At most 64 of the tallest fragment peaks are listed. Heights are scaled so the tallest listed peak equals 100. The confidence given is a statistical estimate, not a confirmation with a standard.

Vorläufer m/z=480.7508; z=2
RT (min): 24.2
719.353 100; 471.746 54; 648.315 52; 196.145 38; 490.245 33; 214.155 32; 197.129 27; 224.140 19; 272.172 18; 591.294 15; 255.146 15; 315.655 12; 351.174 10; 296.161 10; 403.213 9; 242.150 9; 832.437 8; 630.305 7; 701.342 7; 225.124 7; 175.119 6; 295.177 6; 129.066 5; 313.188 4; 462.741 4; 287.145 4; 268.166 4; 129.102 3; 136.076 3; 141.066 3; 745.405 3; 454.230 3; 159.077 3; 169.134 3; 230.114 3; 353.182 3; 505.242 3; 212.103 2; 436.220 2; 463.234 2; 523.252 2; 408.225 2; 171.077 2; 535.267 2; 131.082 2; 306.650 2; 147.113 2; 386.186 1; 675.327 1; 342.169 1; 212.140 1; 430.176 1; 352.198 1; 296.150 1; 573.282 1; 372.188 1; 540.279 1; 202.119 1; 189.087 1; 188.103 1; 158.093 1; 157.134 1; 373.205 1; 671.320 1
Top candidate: QLAGTSMPR 0.99
Mods: none
Molecular formula: C39H69N13O13S
Bond coverage: 8 of 8
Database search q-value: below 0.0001
Annotation: 129.07 [internal AG], 131.08 [internal GT-CO], 141.07 [internal GT-H2O], 158.09 [y1-NH3], 159.08 [internal GT], 171.08 [internal TS-H2O], 175.12 [y1], 189.09 [internal TS], 212.10 [internal AGT-H2O], 214.16 [a2], 224.14 [b2-H2O], 225.12 [b2-NH3], 230.11 [internal AGT], 242.15 [b2], 255.15 [y2-NH3], 272.17 [y2], 287.15 [y5-H2O++], 295.18 [b3-H2O], 296.15 [y5++], 296.16 [b3-NH3], 313.19 [b3], 315.66 [y6-H2O++], 351.17 [y7-H2O++], 352.20 [b4-H2O], 353.18 [b4-NH3], 386.19 [y3-NH3], 403.21 [y3], 454.23 [b5-NH3], 471.75 [precursor-H2O++], 490.25 [y4], 540.28 [b6-H2O], 573.28 [y5-H2O], 591.29 [y5], 630.31 [y6-H2O], 648.32 [y6], 671.32 [b7-H2O], 701.34 [y7-H2O], 719.35 [y7], 832.44 [y8]

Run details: Species listed for the study: Sulfurospirillum multivorans and Sulfurospirillum cavolei NBRC 109482. Sample conditions: material: cells; extract: crude extract, short SDS gel cleanup. The protease here was trypsin. Acquisition details: instrument Orbitrap Fusion, fragmentation HCD.